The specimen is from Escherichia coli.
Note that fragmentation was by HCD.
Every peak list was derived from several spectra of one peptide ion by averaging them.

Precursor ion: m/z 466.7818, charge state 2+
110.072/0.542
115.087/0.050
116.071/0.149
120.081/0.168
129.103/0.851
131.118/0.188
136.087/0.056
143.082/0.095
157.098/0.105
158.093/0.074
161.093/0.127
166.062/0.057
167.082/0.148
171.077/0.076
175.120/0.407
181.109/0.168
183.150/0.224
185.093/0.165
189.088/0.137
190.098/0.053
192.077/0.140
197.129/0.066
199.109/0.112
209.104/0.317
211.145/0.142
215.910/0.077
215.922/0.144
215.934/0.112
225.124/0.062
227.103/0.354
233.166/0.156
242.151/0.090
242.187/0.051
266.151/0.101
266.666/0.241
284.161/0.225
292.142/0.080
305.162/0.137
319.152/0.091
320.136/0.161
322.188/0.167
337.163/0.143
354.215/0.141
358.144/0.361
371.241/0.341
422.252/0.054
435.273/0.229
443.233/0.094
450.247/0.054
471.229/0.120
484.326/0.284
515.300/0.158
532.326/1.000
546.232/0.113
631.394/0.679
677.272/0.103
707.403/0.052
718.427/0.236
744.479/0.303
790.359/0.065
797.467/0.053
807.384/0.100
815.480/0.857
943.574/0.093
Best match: STLFIPVR, 99%
Modified residues: none; Monoisotopic mass: 931.5491 Da; Matched intensity: 24%; Backbone bonds with an ion: 5 of 7
Peaks accounted for: imm F (120.081) | y1-NH3+ (158.093) | a2+ (161.093) | b2-H2O+ (171.077) | y1+ (175.120) | b2+ (189.088) | b3-H2O+ (284.161) | y3-NH3+ (354.215) | y3+ (371.241) | y4+ (484.326) | y5+ (631.394) | y6+ (744.479)